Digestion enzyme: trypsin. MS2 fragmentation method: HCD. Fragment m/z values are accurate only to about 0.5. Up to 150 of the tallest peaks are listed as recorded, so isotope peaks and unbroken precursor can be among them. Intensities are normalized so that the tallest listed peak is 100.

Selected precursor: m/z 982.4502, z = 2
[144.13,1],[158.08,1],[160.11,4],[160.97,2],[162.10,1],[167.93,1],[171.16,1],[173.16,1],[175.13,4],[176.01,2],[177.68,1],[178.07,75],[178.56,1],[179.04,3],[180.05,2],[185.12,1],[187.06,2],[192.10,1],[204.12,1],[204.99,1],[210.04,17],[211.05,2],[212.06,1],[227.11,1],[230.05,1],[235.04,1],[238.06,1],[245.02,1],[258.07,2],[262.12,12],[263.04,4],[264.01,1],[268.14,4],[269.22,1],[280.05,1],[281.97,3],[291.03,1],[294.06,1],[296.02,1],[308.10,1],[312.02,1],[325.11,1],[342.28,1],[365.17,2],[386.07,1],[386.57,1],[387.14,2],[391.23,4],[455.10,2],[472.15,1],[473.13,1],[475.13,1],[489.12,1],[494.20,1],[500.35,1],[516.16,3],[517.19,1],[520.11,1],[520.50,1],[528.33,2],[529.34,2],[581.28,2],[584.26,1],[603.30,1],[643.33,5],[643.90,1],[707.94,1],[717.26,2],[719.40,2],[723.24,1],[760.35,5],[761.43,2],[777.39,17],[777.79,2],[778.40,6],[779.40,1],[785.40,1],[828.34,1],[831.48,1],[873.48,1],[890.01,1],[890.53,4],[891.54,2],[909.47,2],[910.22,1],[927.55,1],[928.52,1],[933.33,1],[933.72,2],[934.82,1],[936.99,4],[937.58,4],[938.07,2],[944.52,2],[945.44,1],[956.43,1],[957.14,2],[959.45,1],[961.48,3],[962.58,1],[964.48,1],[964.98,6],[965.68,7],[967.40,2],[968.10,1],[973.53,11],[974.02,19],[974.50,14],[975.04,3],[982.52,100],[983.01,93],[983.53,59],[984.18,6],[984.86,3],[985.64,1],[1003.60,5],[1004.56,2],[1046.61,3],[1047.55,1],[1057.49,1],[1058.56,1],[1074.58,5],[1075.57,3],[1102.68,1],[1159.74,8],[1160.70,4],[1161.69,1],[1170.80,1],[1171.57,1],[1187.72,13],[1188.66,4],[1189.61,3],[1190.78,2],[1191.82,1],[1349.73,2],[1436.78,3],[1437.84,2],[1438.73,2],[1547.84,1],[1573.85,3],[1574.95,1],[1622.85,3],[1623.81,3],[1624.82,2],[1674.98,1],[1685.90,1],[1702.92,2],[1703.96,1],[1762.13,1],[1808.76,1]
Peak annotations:
175.13  y1
262.12  y2
391.23  y3
777.39  y6
890.53  y7
1003.60  y8
1349.73  y11
1436.78  y12
1622.85  y13
528.33  b4
961.48  b8
1074.58  b9
1187.72  b10
1573.85  b13
1702.92  b14
760.35  y6-NH3
268.14  b2-NH3
944.52  b8-NH3
1046.61  a9
1159.74  a10
973.53  precursor-H2O^2+
761.43  y6-NH3 M+1
891.54  y7 M+1
945.44  b8-NH3 M+1
962.58  b8 M+1
1004.56  y8 M+1
1075.57  b9 M+1
1188.66  b10 M+1
1437.84  y12 M+1
1574.95  b13 M+1
1623.81  y13 M+1
1703.96  b14 M+1
Proposed peptide: QRGE(+57.02)SC(+57.02)SVLLPC(+57.02)EESR
Confidence in the match: uncertain
Other candidates: (+57.02)-QRGESC(+57.02)SVLLPC(+57.02)EESR [outside chance]
Same sequence; the site is what is uncertain.